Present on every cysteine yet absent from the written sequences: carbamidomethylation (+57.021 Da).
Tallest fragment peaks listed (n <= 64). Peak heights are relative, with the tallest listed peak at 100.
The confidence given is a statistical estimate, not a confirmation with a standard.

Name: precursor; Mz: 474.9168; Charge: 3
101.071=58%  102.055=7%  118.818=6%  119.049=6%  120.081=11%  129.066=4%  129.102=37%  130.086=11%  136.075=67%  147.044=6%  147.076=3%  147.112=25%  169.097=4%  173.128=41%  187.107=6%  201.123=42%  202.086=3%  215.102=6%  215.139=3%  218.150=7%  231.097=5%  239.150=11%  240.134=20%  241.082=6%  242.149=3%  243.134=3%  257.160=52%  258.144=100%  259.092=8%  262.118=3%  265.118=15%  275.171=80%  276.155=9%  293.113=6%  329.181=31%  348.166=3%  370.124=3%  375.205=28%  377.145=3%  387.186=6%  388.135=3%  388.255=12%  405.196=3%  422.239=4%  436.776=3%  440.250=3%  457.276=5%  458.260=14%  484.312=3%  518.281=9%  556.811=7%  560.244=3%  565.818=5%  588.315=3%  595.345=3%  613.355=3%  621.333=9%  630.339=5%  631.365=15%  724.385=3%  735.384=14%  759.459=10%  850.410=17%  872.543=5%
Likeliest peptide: YEEEIKLLEEK
Chance of being right: 99%
Mods: none; Elemental formula: C64H103N13O23; Calculated monoisotopic mass: 1421.7290 Da; Error: -0.3 ppm; Source protein: Tropomyosin beta chain (TPM2, P07951); Location: 221-231; Protein's organism: Homo sapiens; Measured neutral mass: 1421.729 Da
Fragment annotation: [(102.055, "immonium E"), (129.102, "y1-H2O"), (130.086, "y1-NH3"), (136.075, "immonium Y"), (147.112, "y1"), (258.144, "y2-H2O"), (265.118, "a2"), (276.155, "y2"), (293.113, "b2"), (370.124, "internal-EEE-H2O"), (387.186, "y3-H2O"), (388.135, "internal-EEE"), (405.196, "y3"), (436.776, "y7++"), (484.312, "internal-EIKL"), (518.281, "y4"), (556.811, "y9-H2O++"), (565.818, "y9++"), (613.355, "y5-H2O"), (621.333, "y10-H2O++"), (630.339, "y10++"), (631.365, "y5"), (759.459, "y6"), (872.543, "y7")]
Looks chimeric with: VDFNVPMK [z=2] - b2 215.102, y3 375.205, y5 588.315, y6 735.384, y7 850.410

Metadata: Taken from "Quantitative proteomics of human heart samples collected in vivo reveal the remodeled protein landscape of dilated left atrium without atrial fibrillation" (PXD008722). Organism of origin: Homo sapiens. Recorded for this sample: material: right atrium biopsy; clinical group: mitral valve regurgitation; fraction: 2. The proteins were cleaved with trypsin. These are HCD spectra acquired on Q Exactive.